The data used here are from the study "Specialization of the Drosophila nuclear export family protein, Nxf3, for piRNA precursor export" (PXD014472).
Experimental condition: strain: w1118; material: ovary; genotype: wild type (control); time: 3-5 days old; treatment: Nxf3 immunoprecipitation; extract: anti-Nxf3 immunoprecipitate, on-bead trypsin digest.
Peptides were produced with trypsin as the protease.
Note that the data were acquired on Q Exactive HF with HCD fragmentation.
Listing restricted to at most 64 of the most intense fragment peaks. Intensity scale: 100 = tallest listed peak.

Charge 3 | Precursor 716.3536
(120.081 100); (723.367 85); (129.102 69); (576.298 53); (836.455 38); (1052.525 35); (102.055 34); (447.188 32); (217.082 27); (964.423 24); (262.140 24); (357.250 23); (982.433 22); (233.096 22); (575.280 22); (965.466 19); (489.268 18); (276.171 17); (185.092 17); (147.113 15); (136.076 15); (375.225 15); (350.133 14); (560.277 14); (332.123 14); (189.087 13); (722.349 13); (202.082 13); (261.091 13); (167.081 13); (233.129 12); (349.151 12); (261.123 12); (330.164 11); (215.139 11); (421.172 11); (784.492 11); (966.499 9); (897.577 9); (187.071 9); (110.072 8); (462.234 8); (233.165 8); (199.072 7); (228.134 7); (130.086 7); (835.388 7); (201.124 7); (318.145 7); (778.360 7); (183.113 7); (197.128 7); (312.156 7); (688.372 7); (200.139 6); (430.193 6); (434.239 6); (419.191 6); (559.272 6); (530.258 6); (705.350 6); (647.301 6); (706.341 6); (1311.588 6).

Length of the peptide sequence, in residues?
The peptide has 18 residues.

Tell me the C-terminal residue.
Lysine [K].

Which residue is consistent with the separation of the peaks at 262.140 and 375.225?
Observed 113.085, residue mass 113.084, matched to leucine or isoleucine (L/I).

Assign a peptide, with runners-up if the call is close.
1. EMFKPYGEISEIFSNLDK (confident)

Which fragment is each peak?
{"Imm-F": 120.081, "y6": 723.367, "y1-H2O": 129.102, "y5": 576.298, "y7": 836.455, "y9": 1052.525, "a1": 102.055, "PYGE internal": 447.188, "SE internal": 217.082, "b8-H2O": 964.423, "y2": 262.140, "b8": 982.433, "a2": 233.096, "y4": 489.268, "FK internal": 276.171, "y1": 147.113, "Imm-Y": 136.076, "y3": 375.225, "YGE internal": 350.133, "YGE-H2O internal": 332.123, "SE-CO internal": 189.087, "SN internal": 202.082, "b2": 261.091, "PY-CO internal": 233.129, "FSN internal": 349.151, "PY internal": 261.123, "EIS internal": 330.164, "GE internal": 187.071, "IFSN internal": 462.234, "SE-H2O internal": 199.072, "NL internal": 228.134, "y1-NH3": 130.086, "b7-H2O": 835.388, "IS internal": 201.124, "PYG internal": 318.145, "b6-H2O": 778.360, "IS-H2O internal": 183.113, "EIS-H2O internal": 312.156, "NL-CO internal": 200.139, "SNLD internal": 430.193, "y5-NH3": 559.272, "y6-H2O": 705.350, "b11-H2O++": 647.301, "y6-NH3": 706.341, "b11": 1311.588}